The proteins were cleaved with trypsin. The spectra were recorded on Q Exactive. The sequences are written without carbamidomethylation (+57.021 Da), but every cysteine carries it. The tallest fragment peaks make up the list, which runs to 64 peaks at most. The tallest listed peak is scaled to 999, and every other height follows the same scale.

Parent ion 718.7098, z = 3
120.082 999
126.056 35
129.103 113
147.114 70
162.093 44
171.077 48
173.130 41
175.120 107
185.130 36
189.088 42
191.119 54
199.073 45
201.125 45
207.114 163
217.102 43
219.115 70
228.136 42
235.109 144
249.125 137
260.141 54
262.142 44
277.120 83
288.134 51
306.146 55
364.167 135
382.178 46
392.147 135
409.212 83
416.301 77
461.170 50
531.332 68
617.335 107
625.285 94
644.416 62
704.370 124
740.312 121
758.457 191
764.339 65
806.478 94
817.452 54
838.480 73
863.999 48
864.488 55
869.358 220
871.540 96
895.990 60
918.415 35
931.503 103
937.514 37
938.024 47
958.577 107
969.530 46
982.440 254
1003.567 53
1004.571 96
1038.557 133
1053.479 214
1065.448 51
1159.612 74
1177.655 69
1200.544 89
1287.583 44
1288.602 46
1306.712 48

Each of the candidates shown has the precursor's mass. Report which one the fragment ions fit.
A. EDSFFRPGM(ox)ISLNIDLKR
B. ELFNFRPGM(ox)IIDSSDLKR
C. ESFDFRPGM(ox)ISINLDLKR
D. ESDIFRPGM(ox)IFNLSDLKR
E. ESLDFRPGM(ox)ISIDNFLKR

Option C.

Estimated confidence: very high
Marked peaks: 120.082: imm(F) | 175.120: y1 | 189.088: a2 | 199.073: b2-18 | 416.301: y3 | 461.170: b4-18 | 531.332: y4 | 644.416: y5 | 758.457: y6 | 764.339: b6-18 | 806.478: y14-64^2 | 838.480: y14^2 | 871.540: y7 | 895.990: y15^2 | 918.415: b8-18 | 958.577: y8 | 969.530: y16^2 | 1065.448: b9-18